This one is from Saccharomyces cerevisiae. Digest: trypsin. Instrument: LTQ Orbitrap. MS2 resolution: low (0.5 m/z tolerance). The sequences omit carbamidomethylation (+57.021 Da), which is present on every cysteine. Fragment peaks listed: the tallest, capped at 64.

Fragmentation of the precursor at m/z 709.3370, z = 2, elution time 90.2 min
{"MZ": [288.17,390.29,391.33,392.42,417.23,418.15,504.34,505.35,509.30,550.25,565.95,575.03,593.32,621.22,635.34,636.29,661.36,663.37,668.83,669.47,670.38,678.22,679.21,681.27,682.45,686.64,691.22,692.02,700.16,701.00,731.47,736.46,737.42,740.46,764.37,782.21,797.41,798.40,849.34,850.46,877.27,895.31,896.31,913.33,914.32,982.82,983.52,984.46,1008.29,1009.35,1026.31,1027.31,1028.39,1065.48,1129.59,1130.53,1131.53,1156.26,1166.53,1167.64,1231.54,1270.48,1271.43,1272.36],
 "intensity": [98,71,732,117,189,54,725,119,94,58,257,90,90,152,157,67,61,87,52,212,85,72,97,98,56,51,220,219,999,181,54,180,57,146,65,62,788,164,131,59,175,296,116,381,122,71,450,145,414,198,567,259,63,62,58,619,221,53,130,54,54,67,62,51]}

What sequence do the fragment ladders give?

With m/z 709.3370 and charge 2+, the precursor has a neutral mass of 1416.659 Da.

In the y series, reading runs from the C-terminus and begins at water plus a proton (19.018):
y? 509.30: +490.28 = residues left unassigned
y? 669.47: +160.17 = C(+57.02)
y? 740.46: +70.99 = A
y? 797.41: +56.95 = G
y? 983.52: +186.11 = W
y? 1130.53: +147.01 = F
y? 1231.54: +101.01 = T
Delta mass, final y ion to intact peptide (MH+): 186.13 = W

The b ions, taken from the N-terminus, build up from a proton (1.007):
b2 288.17: +287.16 = a gap, perhaps M + R, or T + W
b4 621.22: +333.05 = a gap, perhaps F + W, or M(+15.99) + W
b5 678.22: +57.00 = G

From these steps alone: WTFWGAC[490.28 Da].

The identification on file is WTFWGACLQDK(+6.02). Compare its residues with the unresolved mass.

LQDK(+6.02) weighs 490.285, for the gap of 490.28.
Peptide mass: 1416.659 Da (calculated).

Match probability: 99%
Ion assignments:
288.17 b2
390.29 y7-H2O^2
417.23 b3-H2O
418.15 b3-H2O 13C
509.30 y4
565.95 y9^2
593.32 a4
621.22 b4
669.47 y5
670.38 y5 13C
678.22 b5
700.16 p-H2O^2
731.47 b6-H2O
740.46 y6
797.41 y7
798.40 y7 13C
983.52 y8
984.46 y8 13C
1130.53 y9
1131.53 y9 13C
1231.54 y10